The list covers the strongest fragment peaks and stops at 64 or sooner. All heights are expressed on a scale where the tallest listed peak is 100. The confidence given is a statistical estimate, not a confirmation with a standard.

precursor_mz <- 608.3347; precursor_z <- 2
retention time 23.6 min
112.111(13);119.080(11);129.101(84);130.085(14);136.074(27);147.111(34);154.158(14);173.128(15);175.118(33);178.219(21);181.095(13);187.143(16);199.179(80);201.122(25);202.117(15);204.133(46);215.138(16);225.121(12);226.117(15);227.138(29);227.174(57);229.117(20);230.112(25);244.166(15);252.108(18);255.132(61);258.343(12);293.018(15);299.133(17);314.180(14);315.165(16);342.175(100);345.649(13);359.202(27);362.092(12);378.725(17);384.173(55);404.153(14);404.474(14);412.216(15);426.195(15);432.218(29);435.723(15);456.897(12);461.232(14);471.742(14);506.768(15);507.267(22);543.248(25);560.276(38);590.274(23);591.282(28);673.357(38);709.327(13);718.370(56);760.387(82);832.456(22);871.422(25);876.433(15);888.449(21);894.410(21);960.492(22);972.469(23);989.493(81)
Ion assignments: 129.101 = y1-H2O; 760.387 = y7; 989.493 = y9; 199.179 = a2; 227.174 = b2; 204.133 = y2; 560.276 = y5; 673.357 = y6; 147.111 = y1; 432.218 = y4; 543.248 = y5-NH3; 871.422 = y8-NH3; 972.469 = y9-NH3; 888.449 = y8; 435.723 = y8-H2O 2+; 130.085 = y1-NH3
Peptide: ILTQSIQNNGK
Confidence in the match: near certain, 99%
Monoisotopic mass: 1214.6619 Da
Mass error: -5.8 ppm
Source protein: DUF2520 domain-containing protein (Fjoh_2952, A5FFP1)
Protein positions: 241-251
Precursor neutral mass: 1214.655 Da
Residues the ladder does not order: none

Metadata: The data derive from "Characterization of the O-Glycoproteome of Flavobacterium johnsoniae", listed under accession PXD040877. The sample was obtained from Flavobacterium johnsoniae UW101. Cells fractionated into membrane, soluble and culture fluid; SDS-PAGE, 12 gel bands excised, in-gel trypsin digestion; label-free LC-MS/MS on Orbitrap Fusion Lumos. Conditions of this sample: strain: UW101; material: soluble fraction; extract: SDS-PAGE gel bands, trypsin digest. Proteins were subjected to digestion with trypsin. Acquisition was done on Orbitrap Fusion Lumos.